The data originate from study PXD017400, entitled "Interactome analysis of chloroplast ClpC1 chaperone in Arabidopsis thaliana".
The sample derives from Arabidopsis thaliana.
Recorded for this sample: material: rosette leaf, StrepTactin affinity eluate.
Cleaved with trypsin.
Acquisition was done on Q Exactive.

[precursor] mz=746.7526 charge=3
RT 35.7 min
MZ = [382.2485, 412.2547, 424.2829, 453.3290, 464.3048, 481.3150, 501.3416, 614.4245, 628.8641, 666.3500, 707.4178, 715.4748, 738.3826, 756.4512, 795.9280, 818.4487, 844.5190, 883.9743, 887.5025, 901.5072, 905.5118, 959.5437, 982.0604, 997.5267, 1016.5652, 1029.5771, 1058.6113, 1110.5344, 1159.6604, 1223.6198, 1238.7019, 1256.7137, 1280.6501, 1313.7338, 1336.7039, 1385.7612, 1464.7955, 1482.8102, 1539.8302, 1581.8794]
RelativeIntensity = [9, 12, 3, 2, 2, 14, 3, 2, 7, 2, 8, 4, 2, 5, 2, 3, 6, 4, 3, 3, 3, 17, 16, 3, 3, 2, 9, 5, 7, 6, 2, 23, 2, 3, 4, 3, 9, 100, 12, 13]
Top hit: FQPVK(cam)VPEPTVDETIQILK
Match probability: 0.65
Observed mass: 2237.236 Da
Peaks accounted for:
m/z 382.2485: internal PVK(cam)
m/z 481.3150: internal PVK(cam)V
m/z 501.3416: y4
m/z 614.4245: y5
m/z 628.8641: y11 2+
m/z 715.4748: y6
m/z 844.5190: y7
m/z 959.5437: y8
m/z 982.0604: y17 2+
m/z 1058.6113: y9
m/z 1159.6604: y10
m/z 1238.7019: y11-H2O
m/z 1256.7137: y11
m/z 1385.7612: y12
m/z 1464.7955: y13-H2O
m/z 1482.8102: y13
m/z 1581.8794: y14